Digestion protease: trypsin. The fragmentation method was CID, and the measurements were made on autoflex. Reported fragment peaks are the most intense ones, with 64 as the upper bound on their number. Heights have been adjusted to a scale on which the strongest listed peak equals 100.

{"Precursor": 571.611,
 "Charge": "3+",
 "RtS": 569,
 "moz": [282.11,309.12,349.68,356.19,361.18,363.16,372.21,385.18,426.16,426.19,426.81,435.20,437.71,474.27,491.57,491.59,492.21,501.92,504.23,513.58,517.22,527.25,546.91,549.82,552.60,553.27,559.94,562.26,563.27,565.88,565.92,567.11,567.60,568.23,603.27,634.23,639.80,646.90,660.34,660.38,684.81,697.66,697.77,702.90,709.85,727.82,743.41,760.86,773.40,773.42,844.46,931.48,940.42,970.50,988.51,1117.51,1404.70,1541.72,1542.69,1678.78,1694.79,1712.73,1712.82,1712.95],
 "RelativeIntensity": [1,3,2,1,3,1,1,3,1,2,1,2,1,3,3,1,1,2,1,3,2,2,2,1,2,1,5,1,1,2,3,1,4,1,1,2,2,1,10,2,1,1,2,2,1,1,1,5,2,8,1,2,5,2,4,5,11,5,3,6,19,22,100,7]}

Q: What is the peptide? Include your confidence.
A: GNHHAAHGSALGEEGIR
ID confidence: secure

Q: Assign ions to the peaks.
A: 474.27 y4, 660.34 y6, 773.42 y7, 844.46 y8, 931.48 y9, 988.51 y10, 1404.70 y14, 363.16 b7^2, 435.20 b9^2, 940.42 b10, 527.25 b11^2, 684.81 b14^2, 970.50 y10-H2O, 426.19 b9-H2O^2, 760.86 b16-H2O^2

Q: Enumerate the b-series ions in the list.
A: b7, b9, b10, b11 and b14.